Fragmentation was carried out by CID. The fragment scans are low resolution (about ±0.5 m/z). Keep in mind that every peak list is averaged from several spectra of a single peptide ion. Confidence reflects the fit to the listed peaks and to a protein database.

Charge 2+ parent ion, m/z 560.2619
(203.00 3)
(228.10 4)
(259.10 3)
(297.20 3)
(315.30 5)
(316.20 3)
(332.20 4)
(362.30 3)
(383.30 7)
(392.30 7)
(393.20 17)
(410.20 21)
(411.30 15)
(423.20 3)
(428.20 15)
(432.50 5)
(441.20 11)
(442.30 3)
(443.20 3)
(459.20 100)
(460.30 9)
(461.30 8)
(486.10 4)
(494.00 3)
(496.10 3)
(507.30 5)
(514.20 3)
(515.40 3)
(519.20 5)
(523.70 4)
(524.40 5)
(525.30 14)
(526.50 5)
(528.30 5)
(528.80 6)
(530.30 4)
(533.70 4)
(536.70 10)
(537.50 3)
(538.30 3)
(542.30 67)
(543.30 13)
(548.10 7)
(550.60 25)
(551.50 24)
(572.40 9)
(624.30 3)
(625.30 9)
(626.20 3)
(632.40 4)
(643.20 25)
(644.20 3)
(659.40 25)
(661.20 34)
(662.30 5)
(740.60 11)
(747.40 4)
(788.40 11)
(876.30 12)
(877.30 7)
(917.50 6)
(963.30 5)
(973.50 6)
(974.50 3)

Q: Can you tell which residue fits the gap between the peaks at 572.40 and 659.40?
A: gap=87.00; residue=serine (S); residue mass=87.03

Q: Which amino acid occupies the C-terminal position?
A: Lysine, symbol K.

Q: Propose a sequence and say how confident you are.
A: SDEESLPSQK
Posterior probability: 0.99
Close rivals: none

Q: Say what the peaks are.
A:
ion	m/z
b2	203.00
b3	332.20
y3	362.30
y4-H2O	441.20
b4-H2O	443.20
y4	459.20
y4 iso1	460.30
b5-H2O	530.30
b5	548.10
y5	572.40
b6-H2O	643.20
b6-H2O iso1	644.20
y6	659.40
b6	661.20
b6 iso1	662.30
y7	788.40
y8	917.50
b9	973.50
b9 iso1	974.50

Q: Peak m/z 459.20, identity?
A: Ion y4 is the peak at m/z 459.20: the last 4 residues (PSQK), charge 1+.

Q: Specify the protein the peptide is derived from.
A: Putative ribosome biogenesis protein C8F11.04 (SPAC8F11.04, Q9UT32), residues 279 to 288.

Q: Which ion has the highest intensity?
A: m/z 459.20 is identified as y4, representing the last 4 residues (PSQK), charge 1+.